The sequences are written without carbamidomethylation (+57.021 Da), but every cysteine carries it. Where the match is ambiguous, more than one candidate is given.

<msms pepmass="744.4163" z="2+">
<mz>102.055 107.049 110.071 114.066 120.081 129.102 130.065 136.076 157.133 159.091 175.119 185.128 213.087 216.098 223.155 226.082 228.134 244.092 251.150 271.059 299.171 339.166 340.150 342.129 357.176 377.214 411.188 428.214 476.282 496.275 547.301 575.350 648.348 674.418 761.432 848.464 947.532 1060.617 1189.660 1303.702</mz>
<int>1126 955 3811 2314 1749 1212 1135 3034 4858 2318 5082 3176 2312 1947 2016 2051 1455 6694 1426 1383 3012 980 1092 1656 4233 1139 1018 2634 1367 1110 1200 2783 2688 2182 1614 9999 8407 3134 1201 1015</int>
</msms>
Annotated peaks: 175.12 y1 +R; 547.30 y4 +CLV; 648.35 y5 +T; 761.43 y6 +L; 848.46 y7 +S; 947.53 y8 +V; 1060.62 y9 +L; 1189.66 y10 +E; 1303.70 y11 +N; 185.13 b2 +AL; 299.17 b3 +N; 428.21 b4 +E; 411.19 b4-NH3; 157.13 a2; 216.10 internal NE-CO; 226.08 internal NE-H2O; 228.13 internal LN; 244.09 internal NE; 339.17 internal LNE-H2O; 357.18 internal LNE; 102.06 imm E
Top candidate: ALNELVSLTCLVR - confident, 99%
Elemental formula: C64H114N18O20S
Calculated monoisotopic mass: 1486.8177 Da
Error: +0.2 ppm
Bond coverage: 9 of 12
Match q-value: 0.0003
Observed mass: 1486.818 Da
Order taken from the database: A1-L2, C10-V12

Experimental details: Organism of origin: Rattus norvegicus. Conditions of this sample: method: nanoLC-MS/MS, data-dependent acquisition, label-free. Proteolysis was carried out with trypsin.